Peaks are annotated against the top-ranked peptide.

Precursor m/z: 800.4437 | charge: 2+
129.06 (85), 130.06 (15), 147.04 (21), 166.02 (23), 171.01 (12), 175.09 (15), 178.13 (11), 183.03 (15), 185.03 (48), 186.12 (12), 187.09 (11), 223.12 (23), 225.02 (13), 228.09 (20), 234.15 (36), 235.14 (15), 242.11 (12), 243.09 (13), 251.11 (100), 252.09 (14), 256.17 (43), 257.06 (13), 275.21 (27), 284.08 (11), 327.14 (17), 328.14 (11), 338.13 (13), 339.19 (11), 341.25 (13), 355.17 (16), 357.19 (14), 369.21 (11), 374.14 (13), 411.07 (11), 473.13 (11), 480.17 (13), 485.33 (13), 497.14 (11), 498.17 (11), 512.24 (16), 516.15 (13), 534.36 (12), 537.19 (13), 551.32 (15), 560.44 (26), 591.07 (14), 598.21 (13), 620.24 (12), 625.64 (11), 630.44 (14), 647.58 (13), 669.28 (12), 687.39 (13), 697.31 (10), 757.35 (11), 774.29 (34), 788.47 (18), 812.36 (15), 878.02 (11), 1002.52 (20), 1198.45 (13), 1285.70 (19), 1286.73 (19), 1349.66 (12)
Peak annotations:
ion	m/z
y1 +K	147.04
y2 +K	275.21
y3 +V	374.14
y5 +SV	560.44
y7 +LD	788.47
y9 +VD	1002.52
y12 +SM[+15.9949]I	1349.66
b2 +LH	251.11
b3 +S	338.13
b4 +M[+15.9949]	485.33
b5 +I	598.21
b6 +V	697.31
b7 +D	812.36
y1-H2O	129.06
y3-NH3	357.19
a2	223.12
a6	669.28
Proposed sequence: LHSM[+15.9949]IVDLDSVVKK 99%
PTMs: oxidation on M4 | Molecular formula: C70H122N18O22S | Calculated monoisotopic mass: 1598.8702 Da | Precursor mass error: +1.7 ppm | Stretches of unproven order: L1-H2, L8-D9, S10-V11

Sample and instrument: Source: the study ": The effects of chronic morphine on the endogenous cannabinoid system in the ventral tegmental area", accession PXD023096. Species: Rattus norvegicus. Experimental condition: strain: Sprague Dawley; material: ventral tegmental area tissue; extract: RIPA lysate, SDS-PAGE in-gel trypsin digest. Instrument | Orbitrap Fusion Lumos. Expect fragment mass errors of up to 0.5 m/z.